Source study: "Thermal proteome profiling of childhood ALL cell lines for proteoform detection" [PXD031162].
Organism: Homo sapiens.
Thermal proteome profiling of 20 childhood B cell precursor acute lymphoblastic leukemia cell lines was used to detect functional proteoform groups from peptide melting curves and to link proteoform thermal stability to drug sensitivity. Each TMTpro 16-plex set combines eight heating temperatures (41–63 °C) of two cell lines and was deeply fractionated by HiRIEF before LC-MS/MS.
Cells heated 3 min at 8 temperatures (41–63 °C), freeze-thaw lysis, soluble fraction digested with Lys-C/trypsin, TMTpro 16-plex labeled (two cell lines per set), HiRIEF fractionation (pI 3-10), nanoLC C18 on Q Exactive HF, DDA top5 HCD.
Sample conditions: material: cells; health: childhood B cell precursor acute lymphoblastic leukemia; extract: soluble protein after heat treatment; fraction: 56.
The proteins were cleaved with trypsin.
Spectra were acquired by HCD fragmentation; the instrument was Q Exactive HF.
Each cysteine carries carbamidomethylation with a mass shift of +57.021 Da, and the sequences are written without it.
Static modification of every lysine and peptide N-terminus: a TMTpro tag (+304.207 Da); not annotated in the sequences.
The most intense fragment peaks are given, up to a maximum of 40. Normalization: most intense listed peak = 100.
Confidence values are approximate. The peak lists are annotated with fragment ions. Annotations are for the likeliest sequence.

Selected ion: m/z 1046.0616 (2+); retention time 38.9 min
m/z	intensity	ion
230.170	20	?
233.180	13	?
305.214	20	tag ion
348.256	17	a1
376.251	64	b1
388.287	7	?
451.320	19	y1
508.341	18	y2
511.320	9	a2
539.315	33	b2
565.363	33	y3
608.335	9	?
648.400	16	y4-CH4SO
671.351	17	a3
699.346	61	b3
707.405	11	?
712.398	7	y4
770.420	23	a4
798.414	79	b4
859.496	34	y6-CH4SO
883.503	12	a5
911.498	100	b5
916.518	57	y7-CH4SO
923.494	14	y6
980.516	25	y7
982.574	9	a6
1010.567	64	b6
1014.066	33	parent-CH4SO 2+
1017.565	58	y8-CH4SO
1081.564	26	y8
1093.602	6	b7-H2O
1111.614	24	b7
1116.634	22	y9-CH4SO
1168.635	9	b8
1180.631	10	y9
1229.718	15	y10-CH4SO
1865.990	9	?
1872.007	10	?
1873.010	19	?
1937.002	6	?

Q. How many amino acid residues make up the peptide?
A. It contains 14 residues.

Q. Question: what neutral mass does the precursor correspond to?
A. In daltons, 2090.109, from (m/z − 1.00728) × 2.

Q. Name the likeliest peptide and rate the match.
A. AYCVLVTGPNM(ox)GGK (confident)

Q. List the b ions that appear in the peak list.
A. b1, b2, b3, b4, b5, b6, b7 and b8.

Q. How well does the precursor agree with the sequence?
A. theoretical_mz=1046.0648; error=-3.0 ppm.

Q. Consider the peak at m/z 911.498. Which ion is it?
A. m/z 911.498 is labelled b5, which refers to the first 5 residues (AYCVL), charge 1+.